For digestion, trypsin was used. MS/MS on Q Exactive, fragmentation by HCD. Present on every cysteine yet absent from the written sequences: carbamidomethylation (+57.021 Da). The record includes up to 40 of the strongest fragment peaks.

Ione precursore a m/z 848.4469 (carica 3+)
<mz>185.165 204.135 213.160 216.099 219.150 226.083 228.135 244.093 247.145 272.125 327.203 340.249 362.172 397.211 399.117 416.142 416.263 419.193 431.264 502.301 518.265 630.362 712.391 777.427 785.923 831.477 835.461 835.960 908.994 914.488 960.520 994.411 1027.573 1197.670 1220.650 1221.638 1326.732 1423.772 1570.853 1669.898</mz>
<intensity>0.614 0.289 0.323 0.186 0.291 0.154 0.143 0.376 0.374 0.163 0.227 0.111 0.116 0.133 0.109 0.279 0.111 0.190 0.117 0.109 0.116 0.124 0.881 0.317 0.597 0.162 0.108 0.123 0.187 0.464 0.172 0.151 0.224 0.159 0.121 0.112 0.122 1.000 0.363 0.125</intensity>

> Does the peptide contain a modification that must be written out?
No, there is none to report.

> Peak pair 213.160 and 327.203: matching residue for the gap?
The residue mass of asparagine (N) is 114.043, which matches the gap of 114.043.

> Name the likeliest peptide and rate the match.
VLNEGDVFVFPEGLIHFQANIGK
Match probability: 99%

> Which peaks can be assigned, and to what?
204.14 (y2); 431.26 (y4); 502.30 (y5); 630.36 (y6); 777.43 (y7); 914.49 (y8); 1027.57 (y9); 1197.67 (y11); 1326.73 (y12); 1423.77 (y13); 712.39 (y13 2+); 1570.85 (y14); 785.92 (y14 2+); 1669.90 (y15); 835.46 (y15 2+); 908.99 (y16 2+); 213.16 (b2); 327.20 (b3); 185.17 (a2); 216.10 (internal NE-CO); 219.15 (internal VF-CO); 226.08 (internal NE-H2O); 228.14 (internal LN); 244.09 (internal NE); 247.15 (internal VF); 272.13 (internal GDV); 362.17 (internal DVF); 397.21 (internal PEGL); 416.14 (internal NEGD); 419.19 (internal GDVF); 835.96 (y15 2+ isotope)